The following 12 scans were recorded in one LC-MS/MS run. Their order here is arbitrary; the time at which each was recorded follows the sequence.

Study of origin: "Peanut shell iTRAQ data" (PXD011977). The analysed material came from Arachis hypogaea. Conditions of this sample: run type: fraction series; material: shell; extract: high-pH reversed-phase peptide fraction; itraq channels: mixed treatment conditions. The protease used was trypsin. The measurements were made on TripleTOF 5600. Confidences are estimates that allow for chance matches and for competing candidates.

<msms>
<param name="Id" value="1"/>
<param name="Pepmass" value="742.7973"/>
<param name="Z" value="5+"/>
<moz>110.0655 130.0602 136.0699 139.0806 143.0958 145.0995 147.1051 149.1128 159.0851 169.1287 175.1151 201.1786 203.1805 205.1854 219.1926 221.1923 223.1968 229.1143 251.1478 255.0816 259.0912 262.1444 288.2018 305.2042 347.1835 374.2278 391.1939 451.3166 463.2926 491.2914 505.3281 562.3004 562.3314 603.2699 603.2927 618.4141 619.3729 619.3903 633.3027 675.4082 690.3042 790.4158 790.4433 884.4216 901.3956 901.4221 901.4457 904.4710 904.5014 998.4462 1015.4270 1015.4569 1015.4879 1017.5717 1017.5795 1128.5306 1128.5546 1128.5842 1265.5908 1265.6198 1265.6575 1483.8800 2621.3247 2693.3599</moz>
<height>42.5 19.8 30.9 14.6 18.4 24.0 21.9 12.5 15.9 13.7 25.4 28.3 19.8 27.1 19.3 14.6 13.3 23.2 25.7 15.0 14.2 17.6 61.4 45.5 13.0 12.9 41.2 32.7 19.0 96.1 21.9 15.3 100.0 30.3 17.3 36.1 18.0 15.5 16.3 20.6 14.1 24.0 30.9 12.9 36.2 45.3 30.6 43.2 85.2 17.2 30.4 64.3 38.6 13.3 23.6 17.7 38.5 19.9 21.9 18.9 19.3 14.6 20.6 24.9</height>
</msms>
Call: (itraq8)-WALDNLADK(itraq8)GDTFYIIHINPNSPDESR 99%
Peak labels: b2 = 562.33, b1 = 491.29, b11(2+) = 904.50, y9 = 1015.46, b5 = 904.47, y3 = 391.19, y8 = 901.40, b4 = 790.44, y15(2+) = 901.45, y5 = 603.27, y21 = 2693.36, y11 = 1265.59, b3 = 675.41, a1 = 463.29, internal ADK(itraq8) = 619.37, y10 = 1128.53, y11(2+) = 633.30, y6 = 690.30, b6 = 1017.57
tR = 41.6 min

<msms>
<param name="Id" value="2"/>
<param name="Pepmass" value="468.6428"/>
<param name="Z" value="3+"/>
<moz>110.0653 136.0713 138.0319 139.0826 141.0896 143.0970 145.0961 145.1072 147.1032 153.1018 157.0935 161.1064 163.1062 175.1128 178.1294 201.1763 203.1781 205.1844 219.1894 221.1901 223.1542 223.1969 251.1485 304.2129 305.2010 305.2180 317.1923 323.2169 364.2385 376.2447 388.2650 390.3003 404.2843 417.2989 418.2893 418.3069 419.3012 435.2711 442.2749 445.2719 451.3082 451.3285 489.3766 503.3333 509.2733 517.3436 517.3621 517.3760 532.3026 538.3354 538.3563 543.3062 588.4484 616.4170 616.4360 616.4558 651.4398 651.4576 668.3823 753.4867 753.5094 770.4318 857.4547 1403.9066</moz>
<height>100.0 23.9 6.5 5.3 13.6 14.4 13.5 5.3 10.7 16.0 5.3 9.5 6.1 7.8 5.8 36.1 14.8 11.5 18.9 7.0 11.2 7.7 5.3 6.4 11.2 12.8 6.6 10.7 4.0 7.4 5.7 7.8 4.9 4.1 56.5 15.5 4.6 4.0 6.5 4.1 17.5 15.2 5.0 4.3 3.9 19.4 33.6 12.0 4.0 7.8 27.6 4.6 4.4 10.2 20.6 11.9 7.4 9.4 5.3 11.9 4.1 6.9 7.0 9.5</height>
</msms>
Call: (itraq8)-LVVHISK(itraq8) 99%
Peak labels: b1 = 418.29, b2 = 517.36, y2 = 538.36, b3 = 616.44, b4 = 753.49, a1 = 390.30, y3 = 651.44, a2 = 489.38, a3 = 588.45, y5-H2O(2+) = 435.27
tR = 14.6 min

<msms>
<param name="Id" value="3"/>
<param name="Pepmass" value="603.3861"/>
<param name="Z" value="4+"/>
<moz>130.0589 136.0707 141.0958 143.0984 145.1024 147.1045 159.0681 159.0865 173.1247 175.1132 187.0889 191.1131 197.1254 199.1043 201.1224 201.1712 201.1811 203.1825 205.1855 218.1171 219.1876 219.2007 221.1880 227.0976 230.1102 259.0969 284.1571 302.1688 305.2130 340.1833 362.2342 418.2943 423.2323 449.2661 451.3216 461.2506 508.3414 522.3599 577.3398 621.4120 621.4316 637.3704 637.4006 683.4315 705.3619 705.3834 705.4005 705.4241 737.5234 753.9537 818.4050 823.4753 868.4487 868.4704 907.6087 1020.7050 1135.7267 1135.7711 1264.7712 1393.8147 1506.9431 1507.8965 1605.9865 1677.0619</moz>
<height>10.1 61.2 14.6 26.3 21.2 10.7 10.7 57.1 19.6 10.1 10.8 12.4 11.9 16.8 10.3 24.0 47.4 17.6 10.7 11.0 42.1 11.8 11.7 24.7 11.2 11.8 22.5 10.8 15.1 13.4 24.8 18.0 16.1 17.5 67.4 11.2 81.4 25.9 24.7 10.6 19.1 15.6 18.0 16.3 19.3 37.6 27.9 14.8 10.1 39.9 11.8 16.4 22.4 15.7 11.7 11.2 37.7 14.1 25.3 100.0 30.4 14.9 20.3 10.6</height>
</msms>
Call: (itraq8)-K(itraq8)LGIDEELVALLGK(itraq8) 99%
Peak labels: b7 = 1393.81, y2 = 508.34, y1 = 451.32, b8(2+) = 753.95, b5 = 1135.73, b6 = 1264.77, b9 = 1605.99, y3 = 621.43, cleaved tag = 305.21, b3 = 907.61, b4 = 1020.71, b1 = 737.52
tR = 46.9 min

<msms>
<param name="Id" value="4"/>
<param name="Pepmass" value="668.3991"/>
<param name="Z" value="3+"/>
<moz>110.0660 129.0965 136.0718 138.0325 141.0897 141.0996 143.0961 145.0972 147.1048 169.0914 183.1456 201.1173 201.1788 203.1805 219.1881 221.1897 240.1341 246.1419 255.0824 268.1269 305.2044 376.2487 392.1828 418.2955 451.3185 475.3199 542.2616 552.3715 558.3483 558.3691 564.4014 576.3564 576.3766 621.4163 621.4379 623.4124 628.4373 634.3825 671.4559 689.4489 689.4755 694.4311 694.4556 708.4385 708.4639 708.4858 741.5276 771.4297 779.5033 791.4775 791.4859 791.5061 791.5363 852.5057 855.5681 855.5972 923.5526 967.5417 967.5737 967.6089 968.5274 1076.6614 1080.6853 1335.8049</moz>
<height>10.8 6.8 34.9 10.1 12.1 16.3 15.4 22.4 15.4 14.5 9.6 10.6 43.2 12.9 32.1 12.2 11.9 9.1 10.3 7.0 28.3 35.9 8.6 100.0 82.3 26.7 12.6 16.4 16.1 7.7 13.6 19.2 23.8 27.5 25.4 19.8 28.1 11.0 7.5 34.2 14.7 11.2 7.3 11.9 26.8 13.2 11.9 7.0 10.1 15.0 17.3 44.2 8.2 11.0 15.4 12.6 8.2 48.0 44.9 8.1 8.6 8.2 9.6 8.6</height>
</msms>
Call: (itraq8)-AVTLYDLGSASGLK(itraq8) 99%
Peak labels: y1 = 451.32, b6 = 967.54, b1 = 376.25, b4 = 689.45, y3 = 621.42, y4 = 708.46, b2 = 475.32, b3 = 576.36, b3-H2O = 558.35, y2 = 564.40, b5 = 852.51, y5 = 779.50, internal LYD = 392.18, y7 = 923.55
tR = 34.4 min

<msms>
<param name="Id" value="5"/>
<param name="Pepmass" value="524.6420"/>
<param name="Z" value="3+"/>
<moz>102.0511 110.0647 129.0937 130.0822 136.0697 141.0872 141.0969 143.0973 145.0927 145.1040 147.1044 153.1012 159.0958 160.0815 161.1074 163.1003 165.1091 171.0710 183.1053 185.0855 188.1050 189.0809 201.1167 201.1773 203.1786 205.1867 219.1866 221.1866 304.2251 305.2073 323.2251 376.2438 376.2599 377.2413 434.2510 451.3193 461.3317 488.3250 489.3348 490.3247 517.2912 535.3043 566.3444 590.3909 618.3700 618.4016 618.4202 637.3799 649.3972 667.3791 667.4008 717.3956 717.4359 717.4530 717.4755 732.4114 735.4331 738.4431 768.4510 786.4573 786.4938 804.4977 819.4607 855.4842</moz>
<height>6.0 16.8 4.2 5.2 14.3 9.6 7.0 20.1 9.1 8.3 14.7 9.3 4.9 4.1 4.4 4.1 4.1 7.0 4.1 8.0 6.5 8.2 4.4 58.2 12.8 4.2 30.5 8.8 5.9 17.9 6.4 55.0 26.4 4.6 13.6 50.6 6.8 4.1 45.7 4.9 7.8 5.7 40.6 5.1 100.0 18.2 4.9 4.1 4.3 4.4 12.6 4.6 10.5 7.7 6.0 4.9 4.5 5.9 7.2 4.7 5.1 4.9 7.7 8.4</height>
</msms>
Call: (itraq8)-ALEVSTTDK(itraq8) 99%
Peak labels: b3 = 618.37, b1 = 376.24, y1 = 451.32, b2 = 489.33, y2 = 566.34, y3 = 667.40, y5 = 855.48, b4 = 717.45, y4 = 768.45, a2 = 461.33, a3 = 590.39, b5-H2O = 786.46
tR = 11.2 min

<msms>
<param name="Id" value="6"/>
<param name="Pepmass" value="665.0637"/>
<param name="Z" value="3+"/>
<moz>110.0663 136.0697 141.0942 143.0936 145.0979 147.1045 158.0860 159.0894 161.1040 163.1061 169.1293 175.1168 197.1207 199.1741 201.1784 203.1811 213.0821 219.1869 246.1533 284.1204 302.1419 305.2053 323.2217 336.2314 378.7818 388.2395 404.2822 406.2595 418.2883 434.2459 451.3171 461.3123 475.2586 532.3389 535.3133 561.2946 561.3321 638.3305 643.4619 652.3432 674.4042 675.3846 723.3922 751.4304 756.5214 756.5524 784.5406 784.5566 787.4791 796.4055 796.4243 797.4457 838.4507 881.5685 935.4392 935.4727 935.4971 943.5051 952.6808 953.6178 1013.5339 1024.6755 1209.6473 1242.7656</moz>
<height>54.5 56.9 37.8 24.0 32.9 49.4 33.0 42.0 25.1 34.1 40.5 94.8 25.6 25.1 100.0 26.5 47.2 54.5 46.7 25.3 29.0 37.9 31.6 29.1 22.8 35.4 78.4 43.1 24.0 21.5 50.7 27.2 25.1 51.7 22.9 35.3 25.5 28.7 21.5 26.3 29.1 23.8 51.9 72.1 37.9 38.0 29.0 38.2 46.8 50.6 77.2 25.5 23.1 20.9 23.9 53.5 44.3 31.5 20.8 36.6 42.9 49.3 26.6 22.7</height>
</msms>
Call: (itraq8)-RIPIPVFDLYGVGSR 99%
Peak labels: y1 = 175.12, b10-NH3(2+) = 751.43, b3(2+) = 336.23, y3-NH3 = 302.14, b4 = 784.54, y6 = 638.33, b1 = 461.31, y11 = 1209.65, y5 = 475.26, b8 = 1242.77, a3 = 643.46
tR = 40.3 min

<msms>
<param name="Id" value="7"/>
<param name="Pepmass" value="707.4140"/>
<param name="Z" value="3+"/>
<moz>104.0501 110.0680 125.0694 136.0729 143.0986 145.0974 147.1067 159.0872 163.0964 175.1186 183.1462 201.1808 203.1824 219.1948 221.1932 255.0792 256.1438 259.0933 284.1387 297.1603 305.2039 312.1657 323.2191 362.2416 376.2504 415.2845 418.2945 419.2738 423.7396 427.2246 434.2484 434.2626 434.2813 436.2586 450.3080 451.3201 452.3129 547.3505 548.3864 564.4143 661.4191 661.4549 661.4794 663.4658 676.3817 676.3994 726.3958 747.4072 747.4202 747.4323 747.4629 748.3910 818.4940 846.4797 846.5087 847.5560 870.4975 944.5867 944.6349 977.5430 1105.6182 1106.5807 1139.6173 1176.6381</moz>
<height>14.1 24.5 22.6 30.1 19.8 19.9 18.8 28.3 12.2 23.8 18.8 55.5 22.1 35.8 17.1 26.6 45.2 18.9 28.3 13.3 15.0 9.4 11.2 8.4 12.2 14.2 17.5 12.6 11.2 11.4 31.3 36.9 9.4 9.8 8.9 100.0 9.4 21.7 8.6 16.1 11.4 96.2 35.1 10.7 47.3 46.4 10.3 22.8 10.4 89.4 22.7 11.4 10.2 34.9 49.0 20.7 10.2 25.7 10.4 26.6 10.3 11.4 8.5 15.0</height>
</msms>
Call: (itraq8)-EIEAVMAGAPWPIK(itraq8) 99%
Peak labels: y1 = 451.32, y3 = 661.45, b3 = 676.38, b5 = 846.48, b1 = 434.25, b6 = 977.54, y5 = 944.59, b9 = 1176.64, imm(M) = 104.05, b4 = 747.42, a5 = 818.49
tR = 47.2 min

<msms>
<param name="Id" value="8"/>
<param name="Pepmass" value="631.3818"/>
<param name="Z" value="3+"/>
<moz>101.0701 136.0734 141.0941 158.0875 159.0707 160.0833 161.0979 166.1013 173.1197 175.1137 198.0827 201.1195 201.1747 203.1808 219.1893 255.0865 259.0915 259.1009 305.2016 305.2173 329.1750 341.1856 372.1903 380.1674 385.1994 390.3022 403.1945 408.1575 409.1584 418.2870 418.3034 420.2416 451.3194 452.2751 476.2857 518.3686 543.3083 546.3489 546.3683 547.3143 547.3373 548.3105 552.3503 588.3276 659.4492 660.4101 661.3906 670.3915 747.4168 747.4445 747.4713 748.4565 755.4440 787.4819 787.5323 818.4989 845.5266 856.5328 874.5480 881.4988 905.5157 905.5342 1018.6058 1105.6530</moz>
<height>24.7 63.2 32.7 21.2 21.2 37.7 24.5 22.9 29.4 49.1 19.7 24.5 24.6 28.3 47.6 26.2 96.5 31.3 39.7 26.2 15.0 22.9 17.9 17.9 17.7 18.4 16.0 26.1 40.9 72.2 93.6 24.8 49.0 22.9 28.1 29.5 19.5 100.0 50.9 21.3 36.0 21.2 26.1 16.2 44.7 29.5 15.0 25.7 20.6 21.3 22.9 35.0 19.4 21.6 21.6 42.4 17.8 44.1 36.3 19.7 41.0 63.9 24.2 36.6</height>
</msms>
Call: (itraq8)-LQLQSISASLASLTR 99%
Peak labels: b2 = 546.35, b1 = 418.30, b3 = 659.45, b5-H2O = 856.53, y9 = 905.52, y11 = 1105.65, b5 = 874.55, a2 = 518.37, y6 = 660.41, y4 = 476.29, cleaved tag = 305.22, y10 = 1018.61, y5 = 547.31, y7 = 747.44, a1 = 390.30
tR = 48.7 min

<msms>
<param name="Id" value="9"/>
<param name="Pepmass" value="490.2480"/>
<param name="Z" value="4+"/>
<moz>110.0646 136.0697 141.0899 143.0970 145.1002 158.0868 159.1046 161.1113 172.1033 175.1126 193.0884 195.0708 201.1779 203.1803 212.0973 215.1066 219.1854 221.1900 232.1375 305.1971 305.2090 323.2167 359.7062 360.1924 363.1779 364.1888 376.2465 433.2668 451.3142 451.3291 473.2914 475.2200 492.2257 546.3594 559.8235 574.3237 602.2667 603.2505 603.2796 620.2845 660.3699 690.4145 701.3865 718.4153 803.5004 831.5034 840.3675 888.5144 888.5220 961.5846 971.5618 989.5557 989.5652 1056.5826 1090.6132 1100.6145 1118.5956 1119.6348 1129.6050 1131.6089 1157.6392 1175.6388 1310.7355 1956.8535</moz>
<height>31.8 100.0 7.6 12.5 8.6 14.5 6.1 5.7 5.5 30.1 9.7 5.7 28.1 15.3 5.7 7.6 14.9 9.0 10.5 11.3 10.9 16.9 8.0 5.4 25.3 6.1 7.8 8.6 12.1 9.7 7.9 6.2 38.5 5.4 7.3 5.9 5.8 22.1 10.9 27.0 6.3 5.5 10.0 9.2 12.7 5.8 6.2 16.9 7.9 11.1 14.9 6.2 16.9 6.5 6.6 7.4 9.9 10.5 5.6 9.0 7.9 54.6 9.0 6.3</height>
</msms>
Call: (itraq8)-REQLGTEGYQEMGR 99%
Peak labels: b8 = 1175.64, y4 = 492.23, y5 = 620.28, y3 = 363.18, y5-NH3 = 603.25, b6 = 989.57, b6-H2O = 971.56, a4 = 803.50, y2 = 232.14, b3-NH3 = 701.39, b7 = 1118.60, b3 = 718.42, b3(2+) = 359.71, b5 = 888.52, b8-H2O = 1157.64, b7-H2O = 1100.61, a7 = 1090.61, y7 = 840.37, b4 = 831.50, y5-H2O = 602.27, a3 = 690.41
tR = 9.5 min

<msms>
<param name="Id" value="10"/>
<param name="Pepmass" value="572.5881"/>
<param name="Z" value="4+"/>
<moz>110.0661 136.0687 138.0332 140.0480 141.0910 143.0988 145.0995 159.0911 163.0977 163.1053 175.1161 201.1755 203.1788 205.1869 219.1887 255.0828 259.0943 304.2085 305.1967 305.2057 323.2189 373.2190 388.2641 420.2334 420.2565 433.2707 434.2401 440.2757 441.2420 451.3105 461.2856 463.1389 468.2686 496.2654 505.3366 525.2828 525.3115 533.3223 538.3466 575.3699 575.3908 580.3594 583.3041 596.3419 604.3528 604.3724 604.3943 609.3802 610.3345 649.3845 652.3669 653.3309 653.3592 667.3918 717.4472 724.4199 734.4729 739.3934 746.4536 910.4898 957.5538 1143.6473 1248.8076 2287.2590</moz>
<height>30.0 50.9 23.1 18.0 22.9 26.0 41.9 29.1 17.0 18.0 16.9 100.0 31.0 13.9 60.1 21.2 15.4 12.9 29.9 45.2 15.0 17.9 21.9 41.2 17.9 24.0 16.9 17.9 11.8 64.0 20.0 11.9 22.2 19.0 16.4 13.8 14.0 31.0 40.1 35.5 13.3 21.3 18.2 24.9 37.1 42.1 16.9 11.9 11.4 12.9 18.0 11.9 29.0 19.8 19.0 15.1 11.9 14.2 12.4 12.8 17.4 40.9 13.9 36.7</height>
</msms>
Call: (itraq8)-DLAIK(itraq8)VENEESK(itraq8) 99%
Peak labels: y1 = 451.31, b1 = 420.23, y2 = 538.35, b3 = 604.35, b5(2+) = 575.37, b2 = 533.32, y3 = 667.39, b4 = 717.45, a2 = 505.34, b6 = 1248.81, y3-H2O = 649.38, y5 = 910.49, b8(2+) = 746.45
tR = 16.4 min

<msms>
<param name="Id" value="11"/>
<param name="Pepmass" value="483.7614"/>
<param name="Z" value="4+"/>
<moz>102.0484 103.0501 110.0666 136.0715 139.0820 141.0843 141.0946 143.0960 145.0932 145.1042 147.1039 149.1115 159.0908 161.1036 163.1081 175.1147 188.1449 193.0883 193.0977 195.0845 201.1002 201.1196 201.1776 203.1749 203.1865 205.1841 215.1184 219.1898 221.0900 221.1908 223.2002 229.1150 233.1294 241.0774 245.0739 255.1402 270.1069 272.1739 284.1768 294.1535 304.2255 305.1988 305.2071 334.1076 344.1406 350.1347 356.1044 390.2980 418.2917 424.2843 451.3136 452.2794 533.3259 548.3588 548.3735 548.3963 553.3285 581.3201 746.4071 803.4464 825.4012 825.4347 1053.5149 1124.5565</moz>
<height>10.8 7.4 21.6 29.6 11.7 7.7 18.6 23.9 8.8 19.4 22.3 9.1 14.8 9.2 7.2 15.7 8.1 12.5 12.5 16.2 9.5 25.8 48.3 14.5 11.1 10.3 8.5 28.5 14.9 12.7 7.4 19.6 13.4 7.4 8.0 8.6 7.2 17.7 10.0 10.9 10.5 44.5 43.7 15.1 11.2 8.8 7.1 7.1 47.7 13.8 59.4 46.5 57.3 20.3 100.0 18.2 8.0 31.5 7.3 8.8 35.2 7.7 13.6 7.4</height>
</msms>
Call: (itraq8)-FEEDLDAM(ox)LPK(itraq8) 99%
Peak labels: y2 = 548.37, y1 = 451.31, b1 = 452.28, b4 = 825.40, b2 = 581.32, internal DAM(ox) = 334.11, a1 = 424.28, b6 = 1053.51, a2 = 553.33, b7 = 1124.56
tR = 28.4 min

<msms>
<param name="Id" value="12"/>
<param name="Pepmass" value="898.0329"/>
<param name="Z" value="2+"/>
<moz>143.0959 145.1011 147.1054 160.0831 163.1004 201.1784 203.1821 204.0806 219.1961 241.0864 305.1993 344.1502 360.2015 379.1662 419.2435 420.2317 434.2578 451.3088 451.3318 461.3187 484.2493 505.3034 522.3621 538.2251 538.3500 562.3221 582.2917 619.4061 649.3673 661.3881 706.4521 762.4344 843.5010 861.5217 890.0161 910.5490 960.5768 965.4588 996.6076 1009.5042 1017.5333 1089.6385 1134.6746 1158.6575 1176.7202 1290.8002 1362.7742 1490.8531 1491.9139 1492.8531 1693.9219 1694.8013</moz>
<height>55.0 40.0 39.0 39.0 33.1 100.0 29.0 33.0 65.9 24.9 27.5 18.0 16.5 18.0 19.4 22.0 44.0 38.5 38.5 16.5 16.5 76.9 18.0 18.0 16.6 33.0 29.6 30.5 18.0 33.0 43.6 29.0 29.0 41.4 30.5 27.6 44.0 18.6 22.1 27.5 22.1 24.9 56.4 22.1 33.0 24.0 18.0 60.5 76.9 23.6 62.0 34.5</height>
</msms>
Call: (itraq8)-EAGVTVVESPAK(itraq8) 99%
Peak labels: b2 = 505.30, y8 = 1134.67, b1 = 434.26, b7 = 960.58, y4 = 706.45, b6 = 861.52, b3 = 562.32, b4 = 661.39, y3 = 619.41, b5 = 762.43, b6-H2O = 843.50, b8 = 1089.64, b9-H2O = 1158.66, y2 = 522.36
tR = 12.9 min